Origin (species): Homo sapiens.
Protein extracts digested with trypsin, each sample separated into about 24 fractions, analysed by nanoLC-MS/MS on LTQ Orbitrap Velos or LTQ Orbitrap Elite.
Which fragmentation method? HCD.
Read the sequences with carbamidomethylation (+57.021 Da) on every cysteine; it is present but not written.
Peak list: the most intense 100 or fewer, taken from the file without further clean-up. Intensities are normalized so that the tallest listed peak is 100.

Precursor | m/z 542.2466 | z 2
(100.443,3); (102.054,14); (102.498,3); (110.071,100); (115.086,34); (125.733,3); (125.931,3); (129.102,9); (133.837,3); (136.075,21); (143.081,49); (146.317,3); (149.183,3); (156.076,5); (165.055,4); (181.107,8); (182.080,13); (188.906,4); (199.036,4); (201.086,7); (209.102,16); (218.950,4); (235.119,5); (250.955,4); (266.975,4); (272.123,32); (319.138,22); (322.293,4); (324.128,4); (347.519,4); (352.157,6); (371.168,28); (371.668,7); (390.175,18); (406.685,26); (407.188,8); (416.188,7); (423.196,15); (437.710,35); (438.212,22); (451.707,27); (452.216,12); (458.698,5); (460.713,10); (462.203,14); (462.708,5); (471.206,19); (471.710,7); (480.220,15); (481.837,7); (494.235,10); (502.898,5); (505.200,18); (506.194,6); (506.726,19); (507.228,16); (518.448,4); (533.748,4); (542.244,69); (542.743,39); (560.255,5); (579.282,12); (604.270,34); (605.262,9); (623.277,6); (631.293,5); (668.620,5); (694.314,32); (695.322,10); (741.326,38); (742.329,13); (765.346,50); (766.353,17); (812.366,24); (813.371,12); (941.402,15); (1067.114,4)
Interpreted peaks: 102.054 Imm-E, 110.071 Imm-H, 115.086 a2, 136.075 Imm-Y, 143.081 b2, 181.107 AH-CO internal, 182.080 y1, 201.086 AE internal, 209.102 AH internal, 272.123 b3, 319.138 y2, 324.128 DAH internal, 352.157 HVD internal, 371.168 y6 2+, 371.668 y6 2+ 13C, 390.175 y3, 406.685 y7 2+, 407.188 y7 2+ 13C, 423.196 AHVD internal, 451.707 b9 2+, 462.203 b5-H2O, 471.206 y8 2+, 471.710 y8 2+ 13C, 480.220 b5, 505.200 y4, 506.726 y9 2+, 507.228 y9 2+ 13C, 542.244 precursor 2+, 542.743 precursor 2+ 13C, 579.282 b6, 604.270 y5, 694.314 b7, 695.322 b7 13C, 741.326 y6, 742.329 y6 13C, 765.346 b8, 766.353 b8 13C, 812.366 y7, 813.371 y7 13C, 941.402 y8
Peptide call: AAEAHVDAHY
P(correct): 99%
Formula: C47H66N14O16; Precursor error: +0.5 ppm; Precursor neutral mass: 1082.479 Da; Residues whose order the peaks leave open: none